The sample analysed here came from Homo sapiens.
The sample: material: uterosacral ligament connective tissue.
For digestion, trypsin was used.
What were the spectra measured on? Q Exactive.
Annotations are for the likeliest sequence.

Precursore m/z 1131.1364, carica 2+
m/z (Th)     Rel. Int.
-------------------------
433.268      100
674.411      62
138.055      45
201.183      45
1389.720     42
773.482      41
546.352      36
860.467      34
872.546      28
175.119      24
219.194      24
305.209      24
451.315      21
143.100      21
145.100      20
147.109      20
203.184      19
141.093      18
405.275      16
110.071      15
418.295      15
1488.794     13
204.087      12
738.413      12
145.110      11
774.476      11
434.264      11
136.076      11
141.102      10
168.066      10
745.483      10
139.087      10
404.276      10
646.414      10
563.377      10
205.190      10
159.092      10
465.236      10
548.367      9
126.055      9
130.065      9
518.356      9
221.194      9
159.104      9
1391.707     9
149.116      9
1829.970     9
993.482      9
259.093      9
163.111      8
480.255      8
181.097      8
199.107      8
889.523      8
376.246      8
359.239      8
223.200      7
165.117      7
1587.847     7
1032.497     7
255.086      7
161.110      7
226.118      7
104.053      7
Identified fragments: immonium M at 104.053 | y1 at 175.119 | whole tag at 305.209 | y3 at 359.239 | a1 at 405.275 | b1 at 433.268 | a2 at 518.356 | b2 at 546.352 | a3 at 646.414 | b3 at 674.411 | a4 at 745.483 | b4 at 773.482 | y7 at 860.467 | b5 at 872.546 | y9 at 1032.497 | y12 at 1389.720 | y13 at 1488.794 | y14 at 1587.847
ID: [+304.2054]-QLQVVPLFGDMQIELAR
Certainty: secure, 99%
Next best: none in contention
Mods: an iTRAQ 8-plex tag on the N-terminus | Explained intensity: 45% | Backbone bonds with an ion: 9 of 16 | Stretches of unproven order: P6-F8, G9-D10, M11-E14, L15-A16